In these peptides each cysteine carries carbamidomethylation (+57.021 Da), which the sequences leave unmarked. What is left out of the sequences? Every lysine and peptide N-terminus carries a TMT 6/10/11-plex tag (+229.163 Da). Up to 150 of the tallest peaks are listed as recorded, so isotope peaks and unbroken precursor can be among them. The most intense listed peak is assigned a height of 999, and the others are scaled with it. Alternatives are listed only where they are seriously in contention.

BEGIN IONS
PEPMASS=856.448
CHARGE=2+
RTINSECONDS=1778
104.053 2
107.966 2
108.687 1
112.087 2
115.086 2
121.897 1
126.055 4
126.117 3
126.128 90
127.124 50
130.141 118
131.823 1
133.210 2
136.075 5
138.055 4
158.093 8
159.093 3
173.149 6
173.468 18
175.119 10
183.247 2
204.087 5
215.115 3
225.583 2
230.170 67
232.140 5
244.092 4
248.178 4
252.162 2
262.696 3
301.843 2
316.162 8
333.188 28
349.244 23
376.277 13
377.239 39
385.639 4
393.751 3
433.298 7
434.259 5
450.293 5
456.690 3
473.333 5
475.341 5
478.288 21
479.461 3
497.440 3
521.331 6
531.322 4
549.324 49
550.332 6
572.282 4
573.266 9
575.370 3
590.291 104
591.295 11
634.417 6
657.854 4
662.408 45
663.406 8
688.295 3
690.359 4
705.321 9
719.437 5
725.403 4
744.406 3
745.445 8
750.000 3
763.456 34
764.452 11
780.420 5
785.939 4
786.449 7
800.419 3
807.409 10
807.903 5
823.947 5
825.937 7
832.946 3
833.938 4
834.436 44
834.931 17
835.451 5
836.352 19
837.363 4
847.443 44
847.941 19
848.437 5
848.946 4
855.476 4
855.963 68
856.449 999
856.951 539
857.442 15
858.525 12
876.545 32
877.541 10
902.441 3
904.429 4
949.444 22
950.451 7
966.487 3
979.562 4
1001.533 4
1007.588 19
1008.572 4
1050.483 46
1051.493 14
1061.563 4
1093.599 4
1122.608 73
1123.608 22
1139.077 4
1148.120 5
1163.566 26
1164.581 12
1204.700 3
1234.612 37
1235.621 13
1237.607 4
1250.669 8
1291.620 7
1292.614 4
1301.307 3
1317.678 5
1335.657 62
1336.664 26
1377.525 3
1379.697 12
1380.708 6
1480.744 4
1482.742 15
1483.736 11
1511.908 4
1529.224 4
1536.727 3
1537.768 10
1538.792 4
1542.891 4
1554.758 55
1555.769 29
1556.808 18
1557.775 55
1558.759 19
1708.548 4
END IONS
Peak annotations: y1 = 175.119 | y2 = 232.140 | y3 = 333.188 | y5 = 590.291 | y6 = 705.321 | y7 = 836.352 | y8 = 949.444 | y9 = 1050.483 | y10 = 1163.566 | y11 = 1234.612 | y12 = 1335.657 | b1 = 377.239 | b2 = 478.288 | b3 = 549.324 | b4 = 662.408 | b5 = 763.456 | b6 = 876.545 | b7 = 1007.588 | b8 = 1122.608 | b9 = 1250.669 | b10 = 1379.697 | b11 = 1480.744 | b12 = 1537.768 | y1-NH3 = 158.093 | y2-NH3 = 215.115 | y3-NH3 = 316.162 | y5-H2O = 572.282 | y5-NH3 = 573.266 | y6-NH3 = 688.295 | b5-H2O = 745.445 | b6-H2O = 858.525 | a1 = 349.244 | a2 = 450.293 | a3 = 521.331 | a4 = 634.417 | precursor-H2O 2+ = 847.443 | precursor 2+ = 856.449 | int(DQ) = 244.092 | immonium M = 104.053 | immonium R-NH3 = 112.087 | intact tag = 230.170 | tag reporter = 126.117 | tag reporter = 126.128 | tag reporter = 127.124 | tag reporter = 130.141 | b3 13C = 550.332 | y5 13C = 591.295 | b4 13C = 663.406 | b5 13C = 764.452 | precursor-H2O 2+ 13C = 847.941 | precursor-H2O 2+ 13C2 = 848.437 | precursor 2+ 13C = 856.951 | b6 13C = 877.541 | y8 13C = 950.451 | y9 13C = 1051.493 | b8 13C = 1123.608 | y11 13C = 1235.621 | y12 13C = 1336.664 | b10 13C = 1380.708
Likeliest peptide: FTAITLMDQETGR, probability 99%
Formula: C71[13C]4H123N18[15N]O24S; Monoisotopic mass: 1710.8814 Da; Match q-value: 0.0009; Protein match: Plasma membrane ATPase (PMA2, Q93Z22); Location: 424-436; Organism: Chlamydomonas reinhardtii; Order not fixed by the main ion series: none

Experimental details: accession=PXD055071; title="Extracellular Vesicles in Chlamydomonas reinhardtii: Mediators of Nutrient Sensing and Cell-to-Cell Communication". The origin of the sample is Chlamydomonas reinhardtii. The sample: material: extracellular vesicles from culture medium. Digested with trypsin. Which instrument and fragmentation? Orbitrap Fusion and HCD.